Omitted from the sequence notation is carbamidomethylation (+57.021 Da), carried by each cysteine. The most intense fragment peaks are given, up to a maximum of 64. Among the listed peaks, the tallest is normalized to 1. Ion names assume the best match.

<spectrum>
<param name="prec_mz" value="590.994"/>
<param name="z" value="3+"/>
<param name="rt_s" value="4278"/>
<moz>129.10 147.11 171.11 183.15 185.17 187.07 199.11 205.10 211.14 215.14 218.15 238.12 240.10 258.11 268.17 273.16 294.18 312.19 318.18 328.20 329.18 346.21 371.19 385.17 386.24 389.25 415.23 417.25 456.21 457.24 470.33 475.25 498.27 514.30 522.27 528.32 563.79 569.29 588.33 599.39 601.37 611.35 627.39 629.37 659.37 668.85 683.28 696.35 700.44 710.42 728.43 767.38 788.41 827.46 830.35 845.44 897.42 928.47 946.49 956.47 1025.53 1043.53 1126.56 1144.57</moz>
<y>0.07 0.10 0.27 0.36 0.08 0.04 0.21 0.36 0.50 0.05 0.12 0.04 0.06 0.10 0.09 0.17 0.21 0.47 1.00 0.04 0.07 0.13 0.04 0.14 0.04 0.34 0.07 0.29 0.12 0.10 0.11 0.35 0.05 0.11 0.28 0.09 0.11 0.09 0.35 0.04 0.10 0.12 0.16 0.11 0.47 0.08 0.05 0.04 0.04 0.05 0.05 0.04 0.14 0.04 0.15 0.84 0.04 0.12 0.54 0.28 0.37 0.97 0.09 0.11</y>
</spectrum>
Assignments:
318.18 → b3
1043.53 → y10
845.44 → y8
946.49 → y9
211.14 → internal PL
659.37 → y6
312.19 → internal PLT
1025.53 → y10-H2O
205.10 → b2
183.15 → internal PL-CO
475.25 → y4
588.33 → y5
389.25 → a4
417.25 → b4
522.27 → y10++
171.11 → internal GL
199.11 → internal TP
294.18 → internal PLT-H2O
627.39 → b6
788.41 → y7
385.17 → internal PTGE
346.21 → y3
928.47 → y9-H2O
218.15 → y2
456.21 → internal PTGEA
563.79 → y11-H2O++
514.30 → b5
1144.57 → y11
457.24 → y4-H2O
258.11 → internal EQ
147.11 → y1
569.29 → internal PTGEAI
668.85 → y13-H2O++
129.10 → y1-H2O
329.18 → y3-NH3
240.10 → internal EQ-H2O
728.43 → b7
710.42 → b7-H2O
215.14 → internal LT
328.20 → y3-H2O
187.07 → internal GE
599.39 → a6
700.44 → a7
371.19 → internal IEQ
Hits: {"FGLVPLTPTGEAIEQAK": "confident"}
Share of listed intensity explained: 85%
Cleavages seen: 15 of 16
Protein match: UDP-glucose:glycoprotein glucosyltransferase (SMACR_03536, A0A8S9A3Y6)
Location: 500-516
Precursor neutral mass: 1769.960 Da
Residues the ladder does not order: F1-G2

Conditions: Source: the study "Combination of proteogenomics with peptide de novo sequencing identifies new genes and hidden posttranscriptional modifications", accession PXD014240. Organism: Sordaria macrospora. Recorded for this sample: strain: R19027 (wild type); genotype: wild type; genome: PRJNA391581; material: mycelium; time: 7 days; medium: BMM liquid medium; method: trypsin digestion, pH 8. The protease here was trypsin.